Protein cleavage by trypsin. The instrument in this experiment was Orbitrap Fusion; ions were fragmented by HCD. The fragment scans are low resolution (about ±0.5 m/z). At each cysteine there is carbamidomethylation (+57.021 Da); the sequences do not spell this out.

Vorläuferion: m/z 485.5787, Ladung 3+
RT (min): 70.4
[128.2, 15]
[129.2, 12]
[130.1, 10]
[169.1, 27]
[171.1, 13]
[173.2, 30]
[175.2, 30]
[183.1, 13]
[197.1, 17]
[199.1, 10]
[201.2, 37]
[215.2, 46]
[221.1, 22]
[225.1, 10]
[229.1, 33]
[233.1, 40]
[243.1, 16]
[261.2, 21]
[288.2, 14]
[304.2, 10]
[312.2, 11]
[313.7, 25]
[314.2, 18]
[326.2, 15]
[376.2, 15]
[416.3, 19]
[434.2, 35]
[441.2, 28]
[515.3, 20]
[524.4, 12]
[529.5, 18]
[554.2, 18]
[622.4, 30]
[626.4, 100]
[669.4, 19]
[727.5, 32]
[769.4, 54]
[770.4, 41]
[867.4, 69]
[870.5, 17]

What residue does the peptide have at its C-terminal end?
Residue: arginine (R).

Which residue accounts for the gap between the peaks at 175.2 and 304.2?
The residue matching the gap of 129.0 is glutamate (E), residue mass 129.0.

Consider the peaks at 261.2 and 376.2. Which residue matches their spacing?
A residue mass of 115.0, that of aspartate (D), matches the observed gap of 115.0.

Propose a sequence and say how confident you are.
M[+15.9949]LDLVPTDIHER
Assignment confidence: high, 99%

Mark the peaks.
175.2 [y1] | 304.2 [y2] | 441.2 [y3] | 221.1 [y3++] | 554.2 [y4] | 669.4 [y5] | 867.4 [y7] | 434.2 [y7++] | 261.2 [b2] | 376.2 [b3] | 243.1 [b2-H2O] | 233.1 [a2]